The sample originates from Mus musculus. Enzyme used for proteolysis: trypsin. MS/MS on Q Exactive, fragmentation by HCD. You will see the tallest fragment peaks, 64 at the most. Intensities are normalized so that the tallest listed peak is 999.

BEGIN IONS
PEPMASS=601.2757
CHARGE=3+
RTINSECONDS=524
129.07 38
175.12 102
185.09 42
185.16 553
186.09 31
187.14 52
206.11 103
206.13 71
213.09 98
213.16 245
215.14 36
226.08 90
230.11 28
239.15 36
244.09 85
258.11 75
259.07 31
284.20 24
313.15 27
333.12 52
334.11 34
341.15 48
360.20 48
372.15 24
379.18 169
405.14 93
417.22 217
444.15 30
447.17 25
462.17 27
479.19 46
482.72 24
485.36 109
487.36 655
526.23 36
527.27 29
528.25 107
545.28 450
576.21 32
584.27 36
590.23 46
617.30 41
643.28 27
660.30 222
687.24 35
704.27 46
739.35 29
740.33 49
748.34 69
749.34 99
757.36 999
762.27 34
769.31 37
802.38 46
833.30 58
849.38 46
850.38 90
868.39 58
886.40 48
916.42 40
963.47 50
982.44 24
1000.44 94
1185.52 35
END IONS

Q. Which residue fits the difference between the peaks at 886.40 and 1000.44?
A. Gap of 114.04 observed, consistent with residue mass 114.04 for asparagine (N).

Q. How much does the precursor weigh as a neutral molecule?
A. The value is 1800.805 Da, the product of (m/z − 1.00728) and 3.

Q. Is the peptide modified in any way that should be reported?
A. Reportable modification: yes; oxidation on M6.

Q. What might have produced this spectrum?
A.
- LVAGEM(+15.99)GQNEPDQGGQR: near certain, 99%

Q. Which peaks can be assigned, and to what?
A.
- y7, 757.36
- a2, 185.16
- y5, 545.28
- b2, 213.16
- y6, 660.30
- y4, 417.22
- y7++, 379.18
- y5-NH3, 528.25
- y1, 175.12
- int(PD), 213.09
- y9, 1000.44
- int(AGEM(+15.99)), 405.14
- int(NE-H2O), 226.08
- int(NE), 244.09
- int(AGE), 258.11
- y8-H2O, 868.39
- int(M(+15.99)GQ), 333.12
- y7-NH3, 740.33
- y3, 360.20
- y8, 886.40
- int(NEP), 341.15
- b8, 802.38
- int(PD-CO), 185.09
- b6, 617.30
- b9, 916.42
- int(AG), 129.07
- y11-H2O++, 584.27
- y11, 1185.52
- int(GEM(+15.99)), 334.11
- int(GQ), 186.09
- y7-H2O, 739.35
- y6-NH3, 643.28
- int(EM(+15.99)GQ), 462.17
- int(M(+15.99)GQN), 447.17
- int(QNE), 372.15
- y9-H2O, 982.44
- b3, 284.20

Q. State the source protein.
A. 3-hydroxyacyl-CoA dehydrogenase type-2 (Hsd17b10, O08756), residues 131 to 147.